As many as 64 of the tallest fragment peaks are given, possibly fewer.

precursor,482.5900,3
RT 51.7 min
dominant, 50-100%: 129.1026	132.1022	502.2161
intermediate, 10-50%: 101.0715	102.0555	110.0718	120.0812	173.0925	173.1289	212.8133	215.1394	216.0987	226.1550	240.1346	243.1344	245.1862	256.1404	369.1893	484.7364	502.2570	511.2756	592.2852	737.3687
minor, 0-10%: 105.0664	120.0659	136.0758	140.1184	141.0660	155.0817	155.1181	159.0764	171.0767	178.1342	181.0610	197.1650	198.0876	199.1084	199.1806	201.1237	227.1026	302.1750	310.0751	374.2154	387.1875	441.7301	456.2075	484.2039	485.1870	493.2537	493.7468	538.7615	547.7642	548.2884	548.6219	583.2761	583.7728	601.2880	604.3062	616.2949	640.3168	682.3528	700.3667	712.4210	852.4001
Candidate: KEEDPKTASQSLL 0.90
Modifications: none; Chemical formula: C61H104N16O24; Mass error: +5.0 ppm; Intensity explained: 31%; Bond coverage: 5 of 12; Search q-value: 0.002; Source protein: DNA-binding protein SATB1 (SATB1, Q01826); Position in protein: 411-423; Taxon: Homo sapiens; Residues whose order the peaks leave open: K1-E3, P5-S9, Q10-S11
Ions assigned: 132.1022 (y1) | 502.2161 (b4) | 101.0715 (imm. Q) | 592.2852 (b11-H2O^2) | 240.1346 (b2-H2O) | 102.0555 (imm. E) | 484.7364 (b9-H2O^2) | 245.1862 (y2) | 493.7468 (b9^2) | 387.1875 (b3) | 601.2880 (b11^2) | 485.1870 (b4-NH3) | 484.2039 (b4-H2O)

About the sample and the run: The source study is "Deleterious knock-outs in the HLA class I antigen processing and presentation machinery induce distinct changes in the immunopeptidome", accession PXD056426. The analysed material came from Homo sapiens. Recorded for this sample: strain: HAP1; material: cultured cells; extract: HLA class I immunopeptides (W6/32 immunoprecipitation). Enzyme field: none; sample not digested. Instrument: Q Exactive HF, HCD.